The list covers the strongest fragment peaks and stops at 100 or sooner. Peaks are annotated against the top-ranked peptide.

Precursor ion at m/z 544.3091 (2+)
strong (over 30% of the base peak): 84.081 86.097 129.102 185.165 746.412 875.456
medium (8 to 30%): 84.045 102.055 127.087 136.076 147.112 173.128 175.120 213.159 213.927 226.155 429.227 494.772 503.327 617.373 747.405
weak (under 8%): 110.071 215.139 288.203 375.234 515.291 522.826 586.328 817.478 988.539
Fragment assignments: 175.120 [y1], 288.203 [y2], 375.234 [y3], 503.327 [y4], 617.373 [y5], 746.412 [y6], 875.456 [y7], 988.539 [y8], 494.772 [y8^2+], 213.159 [b2], 429.227 [y7-H2O^2+], 185.165 [a2], 84.045 [immonium E-H2O], 84.081 [immonium K-NH3], 86.097 [immonium L/I], 102.055 [immonium E]
Top hit: VIEENKSLR
Confidence: 0.99
Mods: none
Chemical formula: C46H82N14O16
Precursor mass error: +0.3 ppm
Share of listed intensity explained: 72%
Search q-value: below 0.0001
Protein match: Uncharacterized protein (DPMN_088340, A0A9D4QX75)
Protein positions: 334-342
Taxon: Dreissena polymorpha
Order not fixed by the main ion series: none

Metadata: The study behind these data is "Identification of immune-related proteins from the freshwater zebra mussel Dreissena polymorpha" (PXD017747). Sampled organism(s): Dreissena polymorpha. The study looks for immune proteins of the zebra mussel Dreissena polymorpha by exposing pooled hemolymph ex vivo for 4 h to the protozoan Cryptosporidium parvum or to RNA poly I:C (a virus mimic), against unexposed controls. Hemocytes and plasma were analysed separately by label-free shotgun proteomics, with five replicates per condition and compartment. The digesting enzyme was trypsin. Run on Q Exactive HF.